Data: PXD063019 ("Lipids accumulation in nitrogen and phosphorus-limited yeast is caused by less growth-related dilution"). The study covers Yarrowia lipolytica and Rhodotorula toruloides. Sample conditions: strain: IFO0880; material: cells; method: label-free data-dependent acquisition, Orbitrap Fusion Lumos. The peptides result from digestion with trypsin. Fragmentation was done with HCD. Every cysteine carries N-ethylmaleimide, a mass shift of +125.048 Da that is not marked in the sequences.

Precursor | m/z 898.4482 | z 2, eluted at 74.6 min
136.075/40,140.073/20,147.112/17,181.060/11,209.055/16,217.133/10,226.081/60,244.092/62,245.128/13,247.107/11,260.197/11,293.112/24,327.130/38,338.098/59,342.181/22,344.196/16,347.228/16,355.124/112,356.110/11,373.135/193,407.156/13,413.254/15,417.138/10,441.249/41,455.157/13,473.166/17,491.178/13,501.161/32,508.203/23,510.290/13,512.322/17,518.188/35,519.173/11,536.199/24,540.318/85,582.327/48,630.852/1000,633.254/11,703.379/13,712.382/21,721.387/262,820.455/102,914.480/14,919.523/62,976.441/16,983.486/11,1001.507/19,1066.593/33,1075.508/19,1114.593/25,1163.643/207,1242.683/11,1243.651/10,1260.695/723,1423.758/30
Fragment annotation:
y1	147.112
y2	260.197
y3	347.228
y4	510.290
y6	721.387
y7	820.455
y8	919.523
y9	1066.593
y10	1163.643
y10 2+	582.327
y11	1260.695
y11 2+	630.852
y12	1423.758
y12 2+	712.382
b2	244.092
b3	373.135
b4	536.199
b5	633.254
b8	976.441
b9	1075.508
y6-H2O	703.379
y11-H2O	1242.683
b2-H2O	226.081
b3-H2O	355.124
b3-NH3	356.110
b4-H2O	518.188
b4-NH3	519.173
a4	508.203
int(PF-CO)	217.133
int(PF)	245.128
int(EY)	293.112
int(PPF)	342.181
int(PFV)	344.196
int(NEY)	407.156
int(PPFV)	441.249
int(PPFVV)	540.318
imm. Y	136.075
Best hit: ENEYPPFVVPNYSIK 0.99
Mods: none
Elemental formula: C85H122N18O25
Calculated monoisotopic mass: 1794.8829 Da
Precursor error: -0.6 ppm
Matched intensity: 91%
Cleavages seen: 12 of 14
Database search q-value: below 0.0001
Measured neutral mass: 1794.882 Da
Termini: one end was not made by the enzyme
Stretches of unproven order: E1-N2, P10-N11